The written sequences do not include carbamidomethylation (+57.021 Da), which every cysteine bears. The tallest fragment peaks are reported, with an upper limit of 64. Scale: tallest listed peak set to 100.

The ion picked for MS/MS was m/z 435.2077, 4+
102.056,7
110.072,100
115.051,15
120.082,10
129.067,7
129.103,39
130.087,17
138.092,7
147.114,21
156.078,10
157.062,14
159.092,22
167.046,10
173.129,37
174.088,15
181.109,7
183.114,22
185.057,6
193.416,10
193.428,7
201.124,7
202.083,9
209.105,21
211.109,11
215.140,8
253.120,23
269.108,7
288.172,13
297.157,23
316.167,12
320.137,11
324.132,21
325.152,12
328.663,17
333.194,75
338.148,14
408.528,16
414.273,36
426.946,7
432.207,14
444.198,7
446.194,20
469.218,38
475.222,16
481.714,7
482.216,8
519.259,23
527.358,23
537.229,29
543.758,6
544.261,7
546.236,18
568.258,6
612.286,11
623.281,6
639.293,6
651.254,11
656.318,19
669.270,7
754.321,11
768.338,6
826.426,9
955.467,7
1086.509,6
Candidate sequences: {"NSIEAHMEAVHADWK": "99%"}
Modifications: none
Molecular formula: C75H112N22O24S
Mass error: +4.4 ppm
Explained intensity: 62%
Protein match: Periplakin (PPL, O60437)
Position in protein: 289-303
Order taken from the database: N1-S2, A9-V10, A12-D13
Fragment assignments:
y1 147.114
y2 333.194
y4 519.259
y5 656.318
y5 2+ 328.663
y7 826.426
y8 955.467
y9 1086.509
y9 2+ 543.758
y10 2+ 612.286
y10 3+ 408.528
y11 3+ 432.207
y12 3+ 475.222
b2 202.083
y1-H2O 129.103
y1-NH3 130.087
y2-NH3 316.167
y5-NH3 639.293
b2-NH3 185.057
b3-H2O 297.157
a2 174.088
internal SI-CO 173.129
internal AH-CO 181.109
internal SI-H2O 183.114
internal SI 201.124
internal AH 209.105
internal HM 269.108
internal EAH-H2O 320.137
internal HAD 324.132
internal EAH 338.148
immonium E 102.056
immonium H 110.072
immonium W 159.092
y9 2+ isotope 544.261

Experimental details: In terms of species, the sample is from Homo sapiens. Sample conditions: material: saliva; clinical group: healthy. Digestion was done with trypsin. The method of fragmentation was HCD.